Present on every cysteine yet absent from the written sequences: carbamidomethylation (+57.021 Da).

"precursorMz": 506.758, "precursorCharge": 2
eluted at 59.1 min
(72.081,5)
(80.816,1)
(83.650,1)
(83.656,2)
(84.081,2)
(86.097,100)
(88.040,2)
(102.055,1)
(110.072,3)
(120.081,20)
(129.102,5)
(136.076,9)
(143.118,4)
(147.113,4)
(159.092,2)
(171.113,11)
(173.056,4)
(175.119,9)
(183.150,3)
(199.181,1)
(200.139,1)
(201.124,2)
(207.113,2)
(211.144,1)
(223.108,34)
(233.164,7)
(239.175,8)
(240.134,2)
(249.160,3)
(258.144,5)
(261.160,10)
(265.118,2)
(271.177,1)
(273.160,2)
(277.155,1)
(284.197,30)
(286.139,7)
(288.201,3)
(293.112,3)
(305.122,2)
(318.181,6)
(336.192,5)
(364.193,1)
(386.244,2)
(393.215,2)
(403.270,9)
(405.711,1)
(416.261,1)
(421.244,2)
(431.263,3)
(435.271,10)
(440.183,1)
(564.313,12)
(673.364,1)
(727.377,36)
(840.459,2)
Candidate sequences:
* DGIYEFLR 0.99
PTMs: none | Source protein: Protein disulfide-isomerase A6 homolog (PSYICH_LOCUS4479, A0A9P0CPK9) | Residues: 368-375 | Taxon: Psylliodes chrysocephalus | Order not fixed by the main ion series: D1-G2
Ion assignments: 86.10 -> immonium L/I, 88.04 -> a1, 102.06 -> immonium E, 120.08 -> immonium F, 136.08 -> immonium Y, 143.12 -> int GI-CO, 171.11 -> int GI, 173.06 -> b2, 175.12 -> y1, 233.16 -> int FL-CO, 249.16 -> int IY-CO, 258.14 -> a3, 261.16 -> int FL, 265.12 -> int YE-CO, 271.18 -> y2-NH3, 277.16 -> int IY, 286.14 -> b3, 288.20 -> y2, 293.11 -> int YE, 364.19 -> y5^2, 435.27 -> y3, 440.18 -> int YEF, 564.31 -> y4, 727.38 -> y5, 840.46 -> y6

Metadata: The sample derives from Psylliodes chrysocephalus. Experimental condition: material: whole body, adult females (pool of 4). Protease: trypsin. Fragmentation was carried out by HCD, with Q Exactive as the instrument.